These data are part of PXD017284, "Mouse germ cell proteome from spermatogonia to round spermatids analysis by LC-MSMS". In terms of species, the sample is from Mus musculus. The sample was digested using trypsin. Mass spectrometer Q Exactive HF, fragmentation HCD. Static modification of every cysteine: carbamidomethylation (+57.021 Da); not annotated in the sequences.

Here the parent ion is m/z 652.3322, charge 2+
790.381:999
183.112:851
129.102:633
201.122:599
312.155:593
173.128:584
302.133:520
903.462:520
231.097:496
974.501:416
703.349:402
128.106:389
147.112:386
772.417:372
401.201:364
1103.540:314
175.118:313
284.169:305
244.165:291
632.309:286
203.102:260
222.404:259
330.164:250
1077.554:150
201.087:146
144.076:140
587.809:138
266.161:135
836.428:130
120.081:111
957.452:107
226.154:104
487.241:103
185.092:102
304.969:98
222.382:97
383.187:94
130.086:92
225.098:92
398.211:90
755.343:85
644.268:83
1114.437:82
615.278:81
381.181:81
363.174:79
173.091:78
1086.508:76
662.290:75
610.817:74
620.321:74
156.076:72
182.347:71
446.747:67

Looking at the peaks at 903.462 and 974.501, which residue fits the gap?
Measured gap 71.039 versus residue mass 71.037: a match to alanine (A).

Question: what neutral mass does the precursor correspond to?
It is 1302.650 Da, since (m/z − 1.00728) × 2 gives that value.

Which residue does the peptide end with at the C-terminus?
Lysine (K)

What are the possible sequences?
VTEALSASFNHK 99%

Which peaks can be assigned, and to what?
790.381 = y7; 183.112 = b2-H2O; 129.102 = y1-H2O; 201.122 = b2; 312.155 = b3-H2O; 173.128 = a2; 302.133 = int TEA; 903.462 = y8; 231.097 = int TE; 974.501 = y9; 703.349 = y6; 147.112 = y1; 401.201 = b4; 1103.540 = y10; 284.169 = y2; 632.309 = y5; 203.102 = int TE-CO; 330.164 = b3; 201.087 = int EA; 266.161 = y2-H2O; 120.081 = imm. F; 383.187 = b4-H2O; 130.086 = y1-NH3; 398.211 = y3; 615.278 = y5-NH3; 381.181 = y3-NH3; 173.091 = int EA-CO; 1086.508 = y10-NH3

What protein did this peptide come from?
Lysine-specific demethylase 5A (Kdm5a, Q3UXZ9), residues 746 to 757.